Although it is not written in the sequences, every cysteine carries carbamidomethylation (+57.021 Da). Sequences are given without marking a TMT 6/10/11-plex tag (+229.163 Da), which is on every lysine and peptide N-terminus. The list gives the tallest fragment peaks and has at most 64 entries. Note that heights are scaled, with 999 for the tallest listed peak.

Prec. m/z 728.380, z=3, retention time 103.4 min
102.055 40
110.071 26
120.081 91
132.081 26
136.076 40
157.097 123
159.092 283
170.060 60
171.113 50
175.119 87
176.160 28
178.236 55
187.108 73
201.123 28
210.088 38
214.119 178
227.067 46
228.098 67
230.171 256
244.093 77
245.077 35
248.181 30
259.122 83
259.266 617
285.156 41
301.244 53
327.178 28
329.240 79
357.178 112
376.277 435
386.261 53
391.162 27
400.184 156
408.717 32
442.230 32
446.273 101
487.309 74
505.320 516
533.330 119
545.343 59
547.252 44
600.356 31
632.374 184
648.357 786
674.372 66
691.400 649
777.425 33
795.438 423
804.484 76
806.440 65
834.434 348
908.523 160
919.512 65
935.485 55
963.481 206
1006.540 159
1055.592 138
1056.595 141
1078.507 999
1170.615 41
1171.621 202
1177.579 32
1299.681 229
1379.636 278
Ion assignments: 376.277 = y1 | 505.320 = y2 | 691.400 = y3 | 804.484 = y4 | 919.512 = y5 | 1006.540 = y6 | 329.240 = b1 | 386.261 = b2 | 533.330 = b3 | 648.357 = b4 | 834.434 = b5 | 963.481 = b6 | 1078.507 = b7 | 1177.579 = b8 | 1379.636 = b10 | 487.309 = y2-H2O | 674.372 = y3-NH3 | 301.244 = a1 | 806.440 = a5 | 935.485 = a6 | 187.108 = int VS | 227.067 = int ED-H2O | 245.077 = int ED | 102.055 = imm E | 120.081 = imm F | 159.092 = imm W | 230.171 = tag ion
Suggested sequence: VGFDWEDVSDIWEK - 90%
Molecular formula: C96[13C]8H149N19[15N]2O30
Monoisotopic mass: 2182.0988 Da
Matched intensity: 61%
Cleavages seen: 13 of 13
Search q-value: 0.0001
Protein: Uncharacterized protein YabN (yabN, P37556)
Protein positions: 382-395
Precursor neutral mass: 2182.118 Da
Order not fixed by the main ion series: none

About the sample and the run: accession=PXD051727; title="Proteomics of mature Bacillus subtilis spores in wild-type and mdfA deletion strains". Organism(s): Bacillus subtilis PY79. The digest was prepared with trypsin. The data come from Orbitrap Fusion.